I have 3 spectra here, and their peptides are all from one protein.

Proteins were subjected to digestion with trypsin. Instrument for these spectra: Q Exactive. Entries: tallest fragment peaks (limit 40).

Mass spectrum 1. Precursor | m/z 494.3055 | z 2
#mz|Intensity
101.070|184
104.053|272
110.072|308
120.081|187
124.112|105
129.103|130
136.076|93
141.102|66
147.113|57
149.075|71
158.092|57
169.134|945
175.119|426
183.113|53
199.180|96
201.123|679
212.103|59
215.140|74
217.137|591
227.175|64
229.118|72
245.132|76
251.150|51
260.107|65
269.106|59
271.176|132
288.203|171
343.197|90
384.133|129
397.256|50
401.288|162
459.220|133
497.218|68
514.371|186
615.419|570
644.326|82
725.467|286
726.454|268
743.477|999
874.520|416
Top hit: IMQTLIIR, 99%
Fragment ions:
101.070: immonium Q
104.053: immonium M
158.092: y1-NH3
175.119: y1
199.180: int LI-CO
215.140: int TL
217.137: a2
227.175: int LI
245.132: b2
260.107: int MQ
271.176: y2-NH3
288.203: y2
343.197: int QTL
401.288: y3
514.371: y4
615.419: y5
725.467: y6-H2O
726.454: y6-NH3
743.477: y6
874.520: y7

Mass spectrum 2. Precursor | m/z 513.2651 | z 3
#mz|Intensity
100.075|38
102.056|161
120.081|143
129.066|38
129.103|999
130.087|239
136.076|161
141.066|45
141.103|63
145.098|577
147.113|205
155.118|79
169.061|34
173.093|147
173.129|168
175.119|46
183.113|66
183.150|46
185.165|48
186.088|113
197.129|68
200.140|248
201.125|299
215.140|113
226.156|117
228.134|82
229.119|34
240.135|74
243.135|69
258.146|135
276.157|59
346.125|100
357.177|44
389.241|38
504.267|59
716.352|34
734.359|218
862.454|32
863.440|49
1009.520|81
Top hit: TANIEFKTEDIEK, 99%
Fragment ions:
102.056: immonium E
120.081: immonium F
129.103: y1-H2O
130.087: y1-NH3
145.098: a2
147.113: y1
173.093: b2
258.146: y2-H2O
276.157: y2
346.125: int TED
357.177: int NIE
389.241: y3
504.267: y4
716.352: y6-H2O
734.359: y6
862.454: y7
1009.520: y8

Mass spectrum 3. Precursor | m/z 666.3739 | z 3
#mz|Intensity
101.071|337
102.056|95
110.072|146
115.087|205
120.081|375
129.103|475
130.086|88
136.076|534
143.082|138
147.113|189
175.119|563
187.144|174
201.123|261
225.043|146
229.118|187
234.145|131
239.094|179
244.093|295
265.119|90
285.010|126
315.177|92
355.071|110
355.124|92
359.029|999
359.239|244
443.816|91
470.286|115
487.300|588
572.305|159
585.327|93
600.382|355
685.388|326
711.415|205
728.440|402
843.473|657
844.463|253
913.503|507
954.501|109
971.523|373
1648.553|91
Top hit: AASVKDILDIQDQIQALR, 99%
Fragment ions:
101.071: immonium Q
115.087: a2
143.082: b2
175.119: y1
201.123: int DI-CO
229.118: int DI
244.093: int QD
359.239: y3
487.300: y4
572.305: b6
600.382: y5
685.388: b7
711.415: y6-NH3
728.440: y6
843.473: y7
913.503: b9
954.501: y8-NH3
971.523: y8

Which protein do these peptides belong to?
DUF4349 domain-containing protein (FUT82_05665, A0A0B7GXD1, Treponema phagedenis).

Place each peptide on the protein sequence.
TANIEFKTEDIEK (80-92), IMQTLIIR (120-127), AASVKDILDIQDQIQALR (185-202).

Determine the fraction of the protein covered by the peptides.
39 of 307 residues (13%).